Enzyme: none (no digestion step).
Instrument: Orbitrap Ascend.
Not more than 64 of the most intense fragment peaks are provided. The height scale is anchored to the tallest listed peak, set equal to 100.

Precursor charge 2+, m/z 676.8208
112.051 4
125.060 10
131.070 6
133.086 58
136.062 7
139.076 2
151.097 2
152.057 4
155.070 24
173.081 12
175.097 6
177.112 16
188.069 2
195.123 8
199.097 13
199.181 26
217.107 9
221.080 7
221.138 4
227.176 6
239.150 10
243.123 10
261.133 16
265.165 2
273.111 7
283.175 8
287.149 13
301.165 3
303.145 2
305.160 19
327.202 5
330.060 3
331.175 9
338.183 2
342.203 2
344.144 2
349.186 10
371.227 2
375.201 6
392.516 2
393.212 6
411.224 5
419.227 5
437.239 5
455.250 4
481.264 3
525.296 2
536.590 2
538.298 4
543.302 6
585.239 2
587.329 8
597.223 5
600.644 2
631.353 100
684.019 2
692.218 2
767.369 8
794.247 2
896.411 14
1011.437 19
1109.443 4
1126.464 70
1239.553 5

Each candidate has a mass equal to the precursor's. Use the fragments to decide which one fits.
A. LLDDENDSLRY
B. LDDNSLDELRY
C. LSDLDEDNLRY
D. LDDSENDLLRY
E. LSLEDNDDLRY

The answer is A, LLDDENDSLRY. The matched b and y ions number 9 for A, 3 for B, 2 for C, 3 for D and 2 for E.

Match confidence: 99%
Peak identities: 199.181 (a2), 227.176 (b2), 338.183 (y2), 342.203 (b3), 344.144 (internal-LDD), 538.298 (y4), 767.369 (y6), 896.411 (y7), 1011.437 (y8), 1109.443 (y9-NH3), 1126.464 (y9), 1239.553 (y10)